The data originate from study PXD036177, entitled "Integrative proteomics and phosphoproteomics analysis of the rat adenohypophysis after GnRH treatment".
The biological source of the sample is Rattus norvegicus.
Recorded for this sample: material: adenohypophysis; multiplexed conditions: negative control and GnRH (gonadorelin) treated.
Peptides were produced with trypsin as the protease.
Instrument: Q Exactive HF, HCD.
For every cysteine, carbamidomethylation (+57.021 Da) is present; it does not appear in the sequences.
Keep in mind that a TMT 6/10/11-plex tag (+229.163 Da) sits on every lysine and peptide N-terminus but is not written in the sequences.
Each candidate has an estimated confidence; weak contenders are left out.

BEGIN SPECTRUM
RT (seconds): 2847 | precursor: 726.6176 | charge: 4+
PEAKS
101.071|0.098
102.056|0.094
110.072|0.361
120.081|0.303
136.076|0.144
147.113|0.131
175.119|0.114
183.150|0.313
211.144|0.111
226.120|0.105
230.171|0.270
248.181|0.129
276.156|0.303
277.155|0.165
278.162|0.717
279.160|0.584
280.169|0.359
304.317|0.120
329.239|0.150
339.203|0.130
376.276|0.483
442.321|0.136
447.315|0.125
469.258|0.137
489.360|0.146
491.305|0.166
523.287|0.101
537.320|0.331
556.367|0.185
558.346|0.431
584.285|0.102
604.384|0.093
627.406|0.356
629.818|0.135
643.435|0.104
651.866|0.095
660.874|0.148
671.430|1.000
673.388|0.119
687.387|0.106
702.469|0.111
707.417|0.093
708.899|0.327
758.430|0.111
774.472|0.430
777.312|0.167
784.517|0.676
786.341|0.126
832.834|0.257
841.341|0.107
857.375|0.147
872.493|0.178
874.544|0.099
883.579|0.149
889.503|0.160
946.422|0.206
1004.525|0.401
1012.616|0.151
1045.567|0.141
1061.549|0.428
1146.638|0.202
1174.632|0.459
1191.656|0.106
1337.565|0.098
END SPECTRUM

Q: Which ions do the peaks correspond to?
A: Q immonium 101.071 | E immonium 102.056 | H immonium 110.072 | F immonium 120.081 | y1+ 175.119 | whole tag 230.171 | int PIQ 339.203 | y3+ 469.258 | b4+ 558.346 | y4+ 584.285 | a5+ 643.435 | b5+ 671.430 | y14++ 777.312 | b6+ 784.517 | y6+ 786.341 | y15-NH3++ 832.834 | y15++ 841.341 | y7+ 857.375 | b7+ 883.579 | y17++ 946.422 | b8+ 1012.616 | y12+ 1337.565

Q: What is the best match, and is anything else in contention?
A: TVAGIIVEPIQSEGGDNHASDDFFR - 98%

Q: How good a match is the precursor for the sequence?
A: Expected m/z 726.6148; deviation +3.9 ppm.

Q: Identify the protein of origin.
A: 4-aminobutyrate aminotransferase, mitochondrial (Abat, P50554), residues 286 to 310.

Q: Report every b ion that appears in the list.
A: b4, b5, b6, b7 and b8.